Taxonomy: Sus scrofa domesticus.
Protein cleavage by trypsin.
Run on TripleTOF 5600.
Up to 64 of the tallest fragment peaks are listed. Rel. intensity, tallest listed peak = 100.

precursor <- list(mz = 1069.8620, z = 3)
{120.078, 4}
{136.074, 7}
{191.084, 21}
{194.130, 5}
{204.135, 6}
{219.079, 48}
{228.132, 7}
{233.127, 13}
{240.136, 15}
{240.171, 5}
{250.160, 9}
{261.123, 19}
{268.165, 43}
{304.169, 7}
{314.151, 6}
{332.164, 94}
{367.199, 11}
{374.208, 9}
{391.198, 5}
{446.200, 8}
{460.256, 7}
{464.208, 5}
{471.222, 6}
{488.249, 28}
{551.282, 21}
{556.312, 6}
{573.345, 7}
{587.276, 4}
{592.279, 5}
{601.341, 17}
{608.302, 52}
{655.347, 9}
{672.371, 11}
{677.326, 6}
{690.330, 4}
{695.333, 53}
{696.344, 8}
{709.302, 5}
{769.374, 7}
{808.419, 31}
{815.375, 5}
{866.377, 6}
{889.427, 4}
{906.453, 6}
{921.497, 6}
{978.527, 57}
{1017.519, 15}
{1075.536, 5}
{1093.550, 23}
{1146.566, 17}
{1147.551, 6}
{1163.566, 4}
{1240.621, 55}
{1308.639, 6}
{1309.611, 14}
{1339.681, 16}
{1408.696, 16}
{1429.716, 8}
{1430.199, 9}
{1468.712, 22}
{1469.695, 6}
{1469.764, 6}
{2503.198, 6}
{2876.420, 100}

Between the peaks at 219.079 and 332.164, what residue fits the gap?
The two peaks differ by 113.085; this matches leucine or isoleucine (L/I), residue mass 113.084.

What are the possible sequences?
M(ox)AIPYLNLAC(cam)GKEYVEVFDGLLSGPSYGK (very strong, 99%)

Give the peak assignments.
mz,ion
204.135,y2
367.199,y3
551.282,y5
608.302,y6
695.333,y7
808.419,y8
921.497,y9
978.527,y10
1093.550,y11
1240.621,y12
1339.681,y13
1468.712,y14
2503.198,y23
1308.639,y24++
2876.420,y26
219.079,b2
332.164,b3
592.279,b5
1163.566,b10
677.326,y7-H2O
1075.536,y11-H2O
1429.716,y26-H2O++
1430.199,y26-NH3++
268.165,b3-CH4SO
314.151,b3-H2O
191.084,a2
304.169,a3
228.132,internal LN
233.127,internal PY-CO
261.123,internal PY
374.208,internal IPY
391.198,internal YLN
488.249,internal PYLN
672.371,internal PYLNLA
120.078,imm(F)
136.074,imm(Y)

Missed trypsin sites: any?
No cut occurred after K12, so the count is 1.

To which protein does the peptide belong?
Major seminal plasma glycoprotein PSP-II (P35496), residues 65 to 93; number of other genes with the same peptide: 3.

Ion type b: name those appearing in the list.
b2, b3, b5 and b10.